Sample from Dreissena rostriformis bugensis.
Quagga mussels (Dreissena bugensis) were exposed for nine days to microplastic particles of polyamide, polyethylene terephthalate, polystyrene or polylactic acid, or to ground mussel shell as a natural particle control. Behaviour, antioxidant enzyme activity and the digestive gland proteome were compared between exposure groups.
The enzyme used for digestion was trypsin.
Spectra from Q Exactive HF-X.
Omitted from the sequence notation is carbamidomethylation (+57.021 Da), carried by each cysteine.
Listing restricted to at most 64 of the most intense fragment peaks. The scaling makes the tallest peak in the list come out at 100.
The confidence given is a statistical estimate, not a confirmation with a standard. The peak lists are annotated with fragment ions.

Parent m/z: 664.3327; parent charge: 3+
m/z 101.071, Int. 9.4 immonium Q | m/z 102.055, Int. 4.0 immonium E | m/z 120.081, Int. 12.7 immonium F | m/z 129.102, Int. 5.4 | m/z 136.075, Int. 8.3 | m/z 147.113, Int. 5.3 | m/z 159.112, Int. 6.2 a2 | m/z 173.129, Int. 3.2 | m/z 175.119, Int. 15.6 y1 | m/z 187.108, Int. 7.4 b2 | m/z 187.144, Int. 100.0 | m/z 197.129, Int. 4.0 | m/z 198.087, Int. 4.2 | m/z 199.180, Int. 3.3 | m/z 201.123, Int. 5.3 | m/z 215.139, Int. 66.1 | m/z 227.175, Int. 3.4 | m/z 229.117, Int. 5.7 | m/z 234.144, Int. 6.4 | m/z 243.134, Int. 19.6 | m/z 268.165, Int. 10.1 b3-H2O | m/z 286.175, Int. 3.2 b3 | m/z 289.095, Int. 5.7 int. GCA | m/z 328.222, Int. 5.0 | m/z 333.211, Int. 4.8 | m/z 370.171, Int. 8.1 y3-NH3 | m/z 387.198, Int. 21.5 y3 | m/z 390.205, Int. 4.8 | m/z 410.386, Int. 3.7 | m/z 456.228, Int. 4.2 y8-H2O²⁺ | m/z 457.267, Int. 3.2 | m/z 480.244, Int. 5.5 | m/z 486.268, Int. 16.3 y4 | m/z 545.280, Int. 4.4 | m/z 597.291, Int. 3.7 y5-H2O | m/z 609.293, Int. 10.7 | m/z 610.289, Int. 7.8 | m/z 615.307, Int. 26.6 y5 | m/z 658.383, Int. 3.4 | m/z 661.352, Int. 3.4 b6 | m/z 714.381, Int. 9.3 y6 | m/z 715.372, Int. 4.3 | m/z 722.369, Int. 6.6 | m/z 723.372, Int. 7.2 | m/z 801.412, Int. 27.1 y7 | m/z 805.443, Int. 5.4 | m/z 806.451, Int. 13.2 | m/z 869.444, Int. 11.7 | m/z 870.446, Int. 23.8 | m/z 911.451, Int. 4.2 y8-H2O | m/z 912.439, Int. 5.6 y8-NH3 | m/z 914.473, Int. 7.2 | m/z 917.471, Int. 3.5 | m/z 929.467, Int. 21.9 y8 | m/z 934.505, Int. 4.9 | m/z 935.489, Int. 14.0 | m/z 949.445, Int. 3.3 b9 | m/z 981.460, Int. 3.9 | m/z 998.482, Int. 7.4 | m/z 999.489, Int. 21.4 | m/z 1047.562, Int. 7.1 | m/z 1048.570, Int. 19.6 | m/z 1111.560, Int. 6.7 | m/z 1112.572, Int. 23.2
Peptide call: VSVLDFGCAIQSVEVPDR
Probability correct: 99%
Modifications: only the fixed ones
Calculated mass: 1989.9830 Da
Bond coverage: 11 of 17
Protein: Aldose 1-epimerase (DPMN_094063, A0A9D4R1H6)
Protein positions: 32-49
Precursor neutral mass: 1989.976 Da
Residues whose order the peaks leave open: V1-S2, L4-F6, G7-A9, P16-D17
Likely co-fragmented peptide: TIIEFIEM[+15.9949]VSK (2+, m/z 663.36): 147.113 -> y1, 215.139 -> b2, 234.144 -> y2, 328.222 -> b3, 333.211 -> y3, 457.267 -> b4, 609.293 -> y5, 869.444 -> y7, 998.482 -> y8